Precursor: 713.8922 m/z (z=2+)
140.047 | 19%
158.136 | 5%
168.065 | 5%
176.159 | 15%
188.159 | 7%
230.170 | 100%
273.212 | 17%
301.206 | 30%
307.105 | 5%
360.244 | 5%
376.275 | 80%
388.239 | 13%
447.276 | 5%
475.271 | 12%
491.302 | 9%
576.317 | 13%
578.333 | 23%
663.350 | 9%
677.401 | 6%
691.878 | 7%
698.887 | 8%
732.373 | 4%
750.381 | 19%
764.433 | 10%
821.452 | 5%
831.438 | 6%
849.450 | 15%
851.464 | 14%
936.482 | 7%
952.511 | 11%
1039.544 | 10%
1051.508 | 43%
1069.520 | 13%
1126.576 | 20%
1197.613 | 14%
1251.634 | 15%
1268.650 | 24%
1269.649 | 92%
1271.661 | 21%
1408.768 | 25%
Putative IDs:
1. [+229.1629]-ASSTSSVSDK[+229.1629]: 99%
PTMs: a TMT 6/10/11-plex tag on the N-terminus and a TMT 6/10/11-plex tag on K10; Matched intensity: 64%; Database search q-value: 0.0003; Source protein: Prefoldin subunit 3 (NEMVEDRAFT_v1g176056, A7T0Y5); Position in protein: 7-16; Organism: Nematostella vectensis; Observed mass: 1425.770 Da; Order not shown by the fragments: none
Assigned peaks:
- tag ion, 230.170
- a1, 273.212
- b1, 301.206
- a2, 360.244
- y1, 376.275
- b2, 388.239
- a3, 447.276
- b3, 475.271
- y2, 491.302
- b4, 576.317
- y3, 578.333
- b5, 663.350
- y4, 677.401
- b6-H2O, 732.373
- b6, 750.381
- y5, 764.433
- a7, 821.452
- b7-H2O, 831.438
- b7, 849.450
- y6, 851.464
- b8, 936.482
- y7, 952.511
- y8, 1039.544
- b9, 1051.508
- y9, 1126.576

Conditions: Taxon: Nematostella vectensis. Sample details: material: decellularized mesoglea (extracellular matrix). Proteins were subjected to digestion with trypsin. These spectra were measured on Q Exactive.